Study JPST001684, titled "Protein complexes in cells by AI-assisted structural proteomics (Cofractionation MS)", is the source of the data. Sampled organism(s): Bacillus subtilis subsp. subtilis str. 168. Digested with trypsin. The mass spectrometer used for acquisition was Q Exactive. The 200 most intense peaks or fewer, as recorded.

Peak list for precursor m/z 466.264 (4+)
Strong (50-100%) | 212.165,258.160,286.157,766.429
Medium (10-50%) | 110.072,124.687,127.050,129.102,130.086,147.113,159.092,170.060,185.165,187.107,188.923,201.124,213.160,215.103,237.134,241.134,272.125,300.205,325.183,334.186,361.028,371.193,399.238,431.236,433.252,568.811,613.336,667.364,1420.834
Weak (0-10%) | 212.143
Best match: WVLVDLGDVVVHVFHK - very strong
Molecular formula: C90H136N22O21 | Calculated monoisotopic mass: 1861.0250 Da | Explained intensity: 75% | Bond coverage: 9 of 15 | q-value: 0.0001 | Species: Bacillus subtilis | Precursor neutral mass: 1861.027 Da
Marked peaks:
imm(H)	110.072
y1-H2O	129.102
y1-NH3	130.086
y1	147.113
imm(W)	159.092
int(VL-CO)	185.165
int(VD-CO)	187.107
int(VL)	213.160
int(VD)	215.103
int(VH)	237.134
a2	258.160
int(GDV)	272.125
b2	286.157
y5++	334.186
int(GDVV)	371.193
b3	399.238
y3	431.236
y7++	433.252
y10++	568.811
b5	613.336
y5	667.364
y6	766.429